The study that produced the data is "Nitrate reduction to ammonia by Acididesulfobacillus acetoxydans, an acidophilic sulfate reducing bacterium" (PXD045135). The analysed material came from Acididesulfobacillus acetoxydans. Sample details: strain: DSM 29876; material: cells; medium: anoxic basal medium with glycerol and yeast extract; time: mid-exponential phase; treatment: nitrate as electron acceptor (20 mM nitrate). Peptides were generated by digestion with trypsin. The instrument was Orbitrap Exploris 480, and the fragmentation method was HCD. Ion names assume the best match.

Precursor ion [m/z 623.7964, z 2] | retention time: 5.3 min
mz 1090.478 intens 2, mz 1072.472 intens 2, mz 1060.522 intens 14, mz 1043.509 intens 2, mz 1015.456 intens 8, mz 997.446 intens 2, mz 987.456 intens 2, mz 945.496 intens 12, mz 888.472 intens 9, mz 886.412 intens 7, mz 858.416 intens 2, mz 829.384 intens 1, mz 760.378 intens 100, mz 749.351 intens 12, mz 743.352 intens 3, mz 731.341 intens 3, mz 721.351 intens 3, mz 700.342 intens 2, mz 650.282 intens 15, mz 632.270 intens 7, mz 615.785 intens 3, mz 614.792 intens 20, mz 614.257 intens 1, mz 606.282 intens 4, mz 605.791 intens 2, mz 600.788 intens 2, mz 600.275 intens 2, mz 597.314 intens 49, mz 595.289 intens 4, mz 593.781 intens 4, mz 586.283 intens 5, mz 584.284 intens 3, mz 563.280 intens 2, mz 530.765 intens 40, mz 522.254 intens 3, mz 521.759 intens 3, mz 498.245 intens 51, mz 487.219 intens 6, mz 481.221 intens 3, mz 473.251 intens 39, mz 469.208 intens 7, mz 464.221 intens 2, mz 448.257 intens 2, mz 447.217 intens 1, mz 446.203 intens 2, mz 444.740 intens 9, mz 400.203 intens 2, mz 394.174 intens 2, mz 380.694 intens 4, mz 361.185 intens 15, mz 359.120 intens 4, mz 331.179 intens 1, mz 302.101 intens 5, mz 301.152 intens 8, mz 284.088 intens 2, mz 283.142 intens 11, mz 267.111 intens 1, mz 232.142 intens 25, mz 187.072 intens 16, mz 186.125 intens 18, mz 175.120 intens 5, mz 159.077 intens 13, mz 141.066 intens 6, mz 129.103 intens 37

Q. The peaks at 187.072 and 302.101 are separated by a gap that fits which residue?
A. They sit 115.029 apart, and that matches aspartate (D) (residue mass 115.027).

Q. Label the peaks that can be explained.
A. 159.077 = a2, 175.120 = y1, 186.125 = int(GK), 187.072 = b2, 232.142 = y2, 267.111 = int(HE), 284.088 = b3-H2O, 301.152 = int(DGK), 302.101 = b3, 359.120 = b4, 361.185 = y3, 380.694 = y6(2+), 400.203 = int(YVH), 444.740 = y7(2+), 448.257 = int(GKYV), 469.208 = b5-H2O, 473.251 = y8(2+), 481.221 = y4-NH3, 487.219 = b5, 498.245 = y4, 521.759 = y9-H2O(2+), 522.254 = y9-NH3(2+), 530.765 = y9(2+), 586.283 = y10-H2O(2+), 595.289 = y10(2+), 597.314 = y5, 614.792 = precursor-H2O(2+), 632.270 = b6-H2O, 650.282 = b6, 721.351 = a7, 731.341 = b7-H2O, 743.352 = y6-NH3, 749.351 = b7, 760.378 = y6, 858.416 = a8, 886.412 = b8, 888.472 = y7, 945.496 = y8, 987.456 = a9, 997.446 = b9-H2O, 1015.456 = b9, 1060.522 = y9, 1072.472 = b10

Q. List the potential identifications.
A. GEDGKYVHEGR
Confidence: 0.99

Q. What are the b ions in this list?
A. b2, b3, b4, b5, b6, b7, b8, b9 and b10.

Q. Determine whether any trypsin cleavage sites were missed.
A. The missed-cleavage count is 1, with no cut after K5.

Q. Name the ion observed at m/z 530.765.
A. m/z 530.765 is labelled y9(2+), which refers to the last 9 residues (DGKYVHEGR), charge 2+.

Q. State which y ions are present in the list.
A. y1, y2, y3, y4, y5, y6, y7, y8, y9 and y10.